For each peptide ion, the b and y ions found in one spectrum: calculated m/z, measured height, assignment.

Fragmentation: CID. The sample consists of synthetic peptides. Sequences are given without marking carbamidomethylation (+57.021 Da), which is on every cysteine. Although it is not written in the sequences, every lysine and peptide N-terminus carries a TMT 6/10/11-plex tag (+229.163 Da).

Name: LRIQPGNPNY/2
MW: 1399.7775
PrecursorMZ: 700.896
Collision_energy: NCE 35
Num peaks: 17
296.124 3 y2
343.254 2 b1
393.177 22 y3
419.279 1 b5 2+
447.790 3 b6 2+
499.355 5 b2
504.811 18 b7 2+
507.220 2 y4
553.338 11 b8 2+
610.359 100 b9 2+
612.439 6 b3
661.294 24 y6
740.498 39 b4
789.353 1 y7
894.572 6 b6
1008.615 47 b7
1058.538 3 y9

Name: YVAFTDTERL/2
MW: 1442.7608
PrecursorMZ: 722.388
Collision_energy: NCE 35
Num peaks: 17
288.203 10 y2
393.234 25 b1
417.246 2 y3
492.302 22 b2
518.293 85 y4
563.339 22 b3
633.320 3 y5
656.840 43 b9 2+
710.407 14 b4
734.368 6 y6
811.455 10 b5
881.436 11 y7
926.482 100 b6
952.473 25 y8
1027.530 6 b7
1051.542 25 y9
1156.572 16 b8

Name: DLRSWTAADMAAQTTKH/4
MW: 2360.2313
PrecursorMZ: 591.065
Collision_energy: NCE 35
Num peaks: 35
257.171 2 y2 2+
307.695 5 y3 2+
345.197 27 b1
351.211 2 b4 2+
358.219 6 y4 2+
422.248 2 y5 2+
444.250 1 b5 2+
458.281 7 b2
492.256 2 y12 3+
493.285 2 y7 2+
494.774 3 b6 2+
513.335 18 y2
530.293 5 b7 2+
554.282 2 y13 3+
558.805 11 y8 2+
565.811 7 b8 2+
614.382 19 y3
616.319 3 y9 2+
623.325 73 b9 2+
651.837 5 y10 2+
673.021 33 y16 3+
687.356 5 y11 2+
688.845 35 b10 2+
701.414 2 b4
715.430 28 y4
724.364 100 b11 2+
736.061 43 b16 3+
737.880 5 y12 2+
759.882 61 b12 2+
823.912 29 b13 2+
843.489 5 y5
874.435 9 y14 2+
914.526 2 y6
924.959 3 b15 2+
1103.588 1 b16 2+

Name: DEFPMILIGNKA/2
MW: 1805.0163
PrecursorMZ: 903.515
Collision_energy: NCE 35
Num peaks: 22
345.197 28 b1
447.313 7 y2
474.240 41 b2
561.356 9 y3
593.365 20 y9 2+
618.377 46 y4
621.308 48 b3
718.361 7 b4
731.461 37 y5
844.545 57 y6
849.401 26 b5
858.992 48 b11 2+
957.629 15 y7
962.485 33 b6
1075.570 37 b7
1088.670 7 y8
1185.723 100 y9
1188.654 28 b8
1245.675 4 b9
1332.791 26 y10
1359.718 4 b10
1461.834 17 y11

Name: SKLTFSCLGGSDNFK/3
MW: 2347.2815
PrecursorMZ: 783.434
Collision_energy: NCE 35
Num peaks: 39
317.202 5 b1
337.734 2 b2 2+
376.276 67 y1
394.276 4 b3 2+
444.800 9 b4 2+
477.248 8 y7 2+
518.334 15 b5 2+
523.344 22 y2
533.790 2 y8 2+
561.850 32 b6 2+
613.805 7 y9 2+
637.387 65 y3
641.865 78 b7 2+
657.321 5 y10 2+
674.460 9 b2
698.407 100 b8 2+
726.918 64 b9 2+
730.856 16 y11 2+
752.414 44 y4
755.429 82 b10 2+
798.945 18 b11 2+
837.922 2 y13 2+
839.446 24 y5
856.458 82 b12 2+
888.592 13 b4
896.468 28 y6
913.480 25 b13 2+
953.489 80 y7
987.014 36 b14 2+
1016.551 7 y14 2+
1035.660 11 b5
1066.573 16 y8
1122.692 5 b6
1226.604 6 y9
1282.723 6 b7
1313.636 11 y10
1395.807 4 b8
1460.704 4 y11
1711.909 1 b12

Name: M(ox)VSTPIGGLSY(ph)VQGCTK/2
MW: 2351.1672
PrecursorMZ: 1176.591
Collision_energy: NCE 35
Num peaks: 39
376.276 37 y1
377.206 15 b1
476.274 15 b2
477.323 19 y2
563.306 23 b3
626.286 3 y8 2+
637.354 10 y3
664.354 37 b4
682.828 3 y9 2+
694.376 37 y4
711.339 4 y10 2+
739.849 2 y11 2+
761.406 11 b5
796.391 6 y12 2+
822.434 23 y5
844.918 8 y13 2+
874.491 46 b6
895.441 14 y14 2+
921.503 25 y6
931.512 22 b7
988.534 20 b8
1101.618 45 b9
1164.532 10 y7
1188.650 6 b10
1251.564 19 y8
1364.648 11 y9
1421.670 27 y10
1431.679 9 b11
1478.691 68 y11
1530.748 9 b12
1591.775 15 y12
1658.806 16 b13
1688.828 100 y13
1715.828 4 b14
1789.876 16 y14
1875.858 4 b15
1876.908 23 y15
1975.976 10 y16
1976.906 27 b16

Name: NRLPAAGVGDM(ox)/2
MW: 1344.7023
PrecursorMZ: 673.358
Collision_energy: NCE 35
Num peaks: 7
504.811 7 b8 2+
533.322 2 b9 2+
590.835 100 b10 2+
613.398 2 b3
733.319 2 y8
852.525 2 b6
1008.615 2 b8